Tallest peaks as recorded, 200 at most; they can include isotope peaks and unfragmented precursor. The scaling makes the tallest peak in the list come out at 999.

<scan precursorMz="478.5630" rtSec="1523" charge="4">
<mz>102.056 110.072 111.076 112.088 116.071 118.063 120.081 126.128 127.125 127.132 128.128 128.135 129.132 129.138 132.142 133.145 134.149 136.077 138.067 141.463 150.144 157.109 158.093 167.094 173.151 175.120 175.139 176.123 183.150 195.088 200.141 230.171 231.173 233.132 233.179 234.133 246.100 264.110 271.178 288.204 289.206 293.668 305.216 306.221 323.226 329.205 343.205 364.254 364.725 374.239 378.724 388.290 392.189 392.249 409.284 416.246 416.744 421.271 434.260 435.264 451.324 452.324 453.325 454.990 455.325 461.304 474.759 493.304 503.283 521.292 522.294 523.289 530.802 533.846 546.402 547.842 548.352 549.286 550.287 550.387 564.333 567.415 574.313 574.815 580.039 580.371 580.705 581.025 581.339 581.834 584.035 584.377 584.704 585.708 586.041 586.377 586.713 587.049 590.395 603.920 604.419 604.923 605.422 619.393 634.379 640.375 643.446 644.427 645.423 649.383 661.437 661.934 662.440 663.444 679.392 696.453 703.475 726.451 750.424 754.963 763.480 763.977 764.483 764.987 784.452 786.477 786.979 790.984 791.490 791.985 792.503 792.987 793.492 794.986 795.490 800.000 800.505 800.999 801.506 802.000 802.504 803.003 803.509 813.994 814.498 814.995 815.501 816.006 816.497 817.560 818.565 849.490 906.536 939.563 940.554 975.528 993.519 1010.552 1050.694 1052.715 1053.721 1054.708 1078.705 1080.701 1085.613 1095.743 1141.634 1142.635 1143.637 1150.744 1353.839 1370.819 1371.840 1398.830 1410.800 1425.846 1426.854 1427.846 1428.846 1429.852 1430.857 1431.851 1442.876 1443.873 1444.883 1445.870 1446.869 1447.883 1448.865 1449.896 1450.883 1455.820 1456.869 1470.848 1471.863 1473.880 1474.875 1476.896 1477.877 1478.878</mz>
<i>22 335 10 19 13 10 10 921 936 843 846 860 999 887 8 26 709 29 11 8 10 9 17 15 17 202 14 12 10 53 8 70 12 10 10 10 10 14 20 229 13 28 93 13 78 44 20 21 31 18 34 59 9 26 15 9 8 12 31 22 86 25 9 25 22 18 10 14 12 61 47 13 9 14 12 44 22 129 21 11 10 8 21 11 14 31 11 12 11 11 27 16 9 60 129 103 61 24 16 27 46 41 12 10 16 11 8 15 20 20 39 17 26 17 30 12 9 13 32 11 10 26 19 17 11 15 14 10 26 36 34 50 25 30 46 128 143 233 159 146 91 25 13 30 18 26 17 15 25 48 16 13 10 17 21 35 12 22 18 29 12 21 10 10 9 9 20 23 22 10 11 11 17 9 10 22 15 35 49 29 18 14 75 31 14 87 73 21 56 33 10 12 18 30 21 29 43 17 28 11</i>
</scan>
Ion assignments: y1 (175.120); y4 (817.560); y4^2 (409.284); y6^3 (454.990); b1 (434.260); b2 (549.286); b4^2 (547.842); y1-18 (157.109); y1-17 (158.093); y2-17 (590.395); y3-17 (703.475); a2 (521.292); a3 (634.379); immonium E (102.056); immonium R-17 (112.088); intact tag (305.216); tag reporter (126.128); tag reporter (127.125); tag reporter (127.132); tag reporter (128.128); tag reporter (128.135); tag reporter (129.132); tag reporter (129.138); tag reporter (132.142); tag reporter (133.145); tag reporter (134.149); y1 M+1 (176.123); intact tag M+1 (306.221); y6^3 M+1 (455.325); b2 M+1 (550.287); y4 M+1 (818.565)
Possible identities:
#1 (+304.21)-EDIK(+304.21)PLK(+304.21)R 90%
Error: +4.9 ppm
Matched intensity: 60%
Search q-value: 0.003
Protein match: DNA topoisomerase 1 (Top1, Q04750)
Residues: 133-140
Precursor neutral mass: 1910.223 Da

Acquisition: Species of origin: Mus musculus. Conditions of this sample: material: medial prefrontal cortex. Proteins were subjected to digestion with trypsin. The instrument in this experiment was Orbitrap Fusion Lumos.